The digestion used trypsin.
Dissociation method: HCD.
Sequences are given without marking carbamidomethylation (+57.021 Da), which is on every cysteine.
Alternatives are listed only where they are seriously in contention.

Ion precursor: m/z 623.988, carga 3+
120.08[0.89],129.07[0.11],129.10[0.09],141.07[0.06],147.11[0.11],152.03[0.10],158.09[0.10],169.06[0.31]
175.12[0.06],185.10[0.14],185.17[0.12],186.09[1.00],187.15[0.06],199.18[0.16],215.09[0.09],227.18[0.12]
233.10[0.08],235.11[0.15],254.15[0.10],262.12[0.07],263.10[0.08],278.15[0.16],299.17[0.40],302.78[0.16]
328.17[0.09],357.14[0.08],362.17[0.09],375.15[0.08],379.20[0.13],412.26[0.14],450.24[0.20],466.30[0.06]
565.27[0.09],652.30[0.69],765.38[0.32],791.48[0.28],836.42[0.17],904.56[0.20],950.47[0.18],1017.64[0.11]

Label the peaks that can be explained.
147.11 y1; 278.15 y2; 379.20 y3; 450.24 y4; 565.27 y5; 652.30 y6; 765.38 y7; 836.42 y8; 950.47 y9; 186.09 b2; 299.17 b3; 412.26 b4; 129.10 y1-H2O; 169.06 b2-NH3; 158.09 a2; 199.18 int. IL-CO; 215.09 int. TM-H2O; 227.18 int. IL; 233.10 int. TM; 235.11 int. DF-CO; 262.12 int. FN; 263.10 int. DF; 375.15 int. SDAT; 120.08 F immonium

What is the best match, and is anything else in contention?
  GQILVDFFNALSDATMK: almost certain, 99%

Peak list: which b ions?
b2, b3 and b4.

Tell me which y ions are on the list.
y1, y2, y3, y4, y5, y6, y7, y8 and y9.

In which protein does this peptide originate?
Excitatory amino acid transporter 3 (Slc1a1, P51906, Mus musculus), residues 232 to 248; number of other genes with the same peptide: 1.